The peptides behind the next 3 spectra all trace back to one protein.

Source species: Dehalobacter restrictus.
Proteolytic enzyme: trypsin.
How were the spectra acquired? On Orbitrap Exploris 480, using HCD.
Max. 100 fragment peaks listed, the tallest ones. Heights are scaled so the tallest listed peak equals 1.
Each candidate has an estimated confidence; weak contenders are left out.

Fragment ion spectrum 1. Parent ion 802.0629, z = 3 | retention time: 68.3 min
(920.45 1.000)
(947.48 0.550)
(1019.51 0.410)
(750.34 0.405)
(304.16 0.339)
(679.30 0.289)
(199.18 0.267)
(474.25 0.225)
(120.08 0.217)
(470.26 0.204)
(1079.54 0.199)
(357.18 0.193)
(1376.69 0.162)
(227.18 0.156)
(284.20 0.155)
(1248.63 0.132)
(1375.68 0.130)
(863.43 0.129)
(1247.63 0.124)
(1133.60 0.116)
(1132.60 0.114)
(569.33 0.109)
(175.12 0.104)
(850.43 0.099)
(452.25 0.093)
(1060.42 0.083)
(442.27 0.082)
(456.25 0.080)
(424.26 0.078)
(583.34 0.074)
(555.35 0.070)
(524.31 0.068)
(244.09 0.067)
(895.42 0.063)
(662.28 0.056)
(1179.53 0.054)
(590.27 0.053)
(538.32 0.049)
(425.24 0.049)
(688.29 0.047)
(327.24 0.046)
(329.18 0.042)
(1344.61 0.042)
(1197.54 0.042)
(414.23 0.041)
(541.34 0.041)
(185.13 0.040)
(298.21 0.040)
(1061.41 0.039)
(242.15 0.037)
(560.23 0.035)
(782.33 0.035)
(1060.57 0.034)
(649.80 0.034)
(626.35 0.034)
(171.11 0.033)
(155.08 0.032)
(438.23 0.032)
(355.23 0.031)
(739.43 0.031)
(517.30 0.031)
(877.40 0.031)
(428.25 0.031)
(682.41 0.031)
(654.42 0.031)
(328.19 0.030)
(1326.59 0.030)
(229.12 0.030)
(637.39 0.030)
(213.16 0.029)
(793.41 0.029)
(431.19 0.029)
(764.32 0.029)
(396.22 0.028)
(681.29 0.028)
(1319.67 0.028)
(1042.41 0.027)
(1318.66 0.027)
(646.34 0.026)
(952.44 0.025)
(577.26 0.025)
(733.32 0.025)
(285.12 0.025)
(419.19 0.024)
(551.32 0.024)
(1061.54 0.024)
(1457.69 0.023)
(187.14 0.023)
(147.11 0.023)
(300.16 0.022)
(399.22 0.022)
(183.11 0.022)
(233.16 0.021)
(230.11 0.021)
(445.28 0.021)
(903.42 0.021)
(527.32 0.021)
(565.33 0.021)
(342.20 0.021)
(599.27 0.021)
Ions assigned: 120.08 = immonium F; 147.11 = y1; 474.25 = y8++; 517.30 = y4; 590.27 = b12-H2O++; 599.27 = b12++; 646.34 = y5; 764.32 = b7-H2O; 782.33 = b7; 793.41 = y6; 850.43 = y7; 877.40 = b8-H2O; 895.42 = b8; 947.48 = y8; 952.44 = b9; 1060.57 = y9; 1179.53 = b12-H2O; 1197.54 = b12; 1326.59 = b13-H2O; 1344.61 = b13; 1457.69 = b14
Peptide: GEN(deam)HELTIGSGTFIPGFEEQLK (confidence 90%)

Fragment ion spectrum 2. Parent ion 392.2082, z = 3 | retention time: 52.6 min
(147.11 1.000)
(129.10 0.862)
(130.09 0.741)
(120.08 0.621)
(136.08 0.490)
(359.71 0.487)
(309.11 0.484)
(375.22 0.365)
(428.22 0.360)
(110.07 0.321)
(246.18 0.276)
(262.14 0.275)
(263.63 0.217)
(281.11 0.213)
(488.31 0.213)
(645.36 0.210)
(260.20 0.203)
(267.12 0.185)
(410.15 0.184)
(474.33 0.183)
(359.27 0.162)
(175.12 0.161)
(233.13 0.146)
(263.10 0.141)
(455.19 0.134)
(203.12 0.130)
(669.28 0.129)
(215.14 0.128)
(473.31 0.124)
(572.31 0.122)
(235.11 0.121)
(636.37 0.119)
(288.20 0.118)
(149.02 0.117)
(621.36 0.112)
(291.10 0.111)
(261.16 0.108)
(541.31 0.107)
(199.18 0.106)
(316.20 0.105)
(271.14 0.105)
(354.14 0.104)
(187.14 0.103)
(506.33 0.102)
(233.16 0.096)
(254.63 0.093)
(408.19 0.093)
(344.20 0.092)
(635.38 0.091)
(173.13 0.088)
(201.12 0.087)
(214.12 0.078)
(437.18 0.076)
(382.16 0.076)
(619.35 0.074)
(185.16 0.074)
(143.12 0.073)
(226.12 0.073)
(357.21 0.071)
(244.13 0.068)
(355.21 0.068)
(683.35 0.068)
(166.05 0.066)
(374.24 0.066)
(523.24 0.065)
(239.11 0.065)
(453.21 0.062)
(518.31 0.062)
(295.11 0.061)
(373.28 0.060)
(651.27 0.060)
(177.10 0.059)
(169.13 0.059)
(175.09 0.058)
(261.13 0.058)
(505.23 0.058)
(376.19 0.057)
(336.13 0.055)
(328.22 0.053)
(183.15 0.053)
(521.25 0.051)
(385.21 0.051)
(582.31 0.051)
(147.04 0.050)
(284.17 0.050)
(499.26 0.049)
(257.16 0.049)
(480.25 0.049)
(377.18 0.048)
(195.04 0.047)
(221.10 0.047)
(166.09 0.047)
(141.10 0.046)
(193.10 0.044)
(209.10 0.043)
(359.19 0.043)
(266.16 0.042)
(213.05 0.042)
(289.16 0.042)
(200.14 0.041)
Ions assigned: 110.07 = immonium H; 120.08 = immonium F; 129.10 = y1-H2O; 130.09 = y1-NH3; 147.11 = y1; 246.18 = y2; 336.13 = b3-H2O; 354.14 = b3; 359.27 = y3; 376.19 = internal-DFL; 437.18 = b4-H2O; 453.21 = internal-HTVD; 455.19 = b4; 506.33 = y4; 621.36 = y5; 651.27 = b6-H2O; 669.28 = b6
Peptide: SEHTVDFLVK (confidence 99%)

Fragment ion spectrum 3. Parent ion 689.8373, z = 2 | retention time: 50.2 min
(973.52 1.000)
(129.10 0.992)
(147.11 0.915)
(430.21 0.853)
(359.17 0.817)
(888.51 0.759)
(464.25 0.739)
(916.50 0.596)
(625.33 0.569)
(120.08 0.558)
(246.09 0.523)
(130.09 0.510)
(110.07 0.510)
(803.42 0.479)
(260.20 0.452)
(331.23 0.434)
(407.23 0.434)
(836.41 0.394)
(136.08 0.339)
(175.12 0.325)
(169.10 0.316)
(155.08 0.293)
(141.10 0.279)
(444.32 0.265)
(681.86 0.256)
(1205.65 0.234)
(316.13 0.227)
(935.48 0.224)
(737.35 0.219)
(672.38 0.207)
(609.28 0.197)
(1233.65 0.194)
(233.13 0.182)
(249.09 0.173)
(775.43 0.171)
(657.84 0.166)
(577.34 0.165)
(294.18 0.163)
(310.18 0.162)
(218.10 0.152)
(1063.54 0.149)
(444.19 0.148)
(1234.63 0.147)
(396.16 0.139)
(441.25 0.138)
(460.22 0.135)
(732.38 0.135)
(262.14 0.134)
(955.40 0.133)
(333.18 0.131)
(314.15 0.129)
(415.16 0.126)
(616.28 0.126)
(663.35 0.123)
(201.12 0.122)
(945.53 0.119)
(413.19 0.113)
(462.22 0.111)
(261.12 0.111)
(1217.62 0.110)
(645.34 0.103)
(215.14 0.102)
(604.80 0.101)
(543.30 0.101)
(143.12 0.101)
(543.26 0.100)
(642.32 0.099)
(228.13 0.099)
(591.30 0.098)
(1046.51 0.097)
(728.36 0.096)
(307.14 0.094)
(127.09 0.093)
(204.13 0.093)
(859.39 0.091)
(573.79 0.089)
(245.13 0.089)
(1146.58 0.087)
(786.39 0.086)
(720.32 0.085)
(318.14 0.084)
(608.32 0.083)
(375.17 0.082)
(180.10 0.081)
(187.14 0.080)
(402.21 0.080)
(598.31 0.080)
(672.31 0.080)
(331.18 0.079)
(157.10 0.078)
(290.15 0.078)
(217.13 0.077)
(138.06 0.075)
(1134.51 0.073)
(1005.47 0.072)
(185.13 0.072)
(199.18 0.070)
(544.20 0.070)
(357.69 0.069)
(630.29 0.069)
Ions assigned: 120.08 = immonium F; 129.10 = y1-H2O; 130.09 = y1-NH3; 141.10 = a2; 147.11 = y1; 169.10 = b2; 262.14 = y2; 316.13 = b3; 333.18 = y3; 375.17 = internal-M(ox)QV; 444.19 = b4; 462.22 = y4; 543.26 = b5; 609.28 = y5; 642.32 = b6; 720.32 = y6-NH3; 737.35 = y6; 836.41 = y7; 935.48 = y8; 1063.54 = y9; 1146.58 = y10-CH4SO; 1217.62 = y11-CH4SO
Peptide: PAM(ox)QVVQFEADK (confidence 99%)

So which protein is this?
Trigger factor (tig, A0A857DJN7).

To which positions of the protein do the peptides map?
PAMQVVQFEADK (91-102), GENHELTIGSGTFIPGFEEQLK (184-205), SEHTVDFLVK (415-424).

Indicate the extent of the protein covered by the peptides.
Out of 449 residues, 44; that is 10%.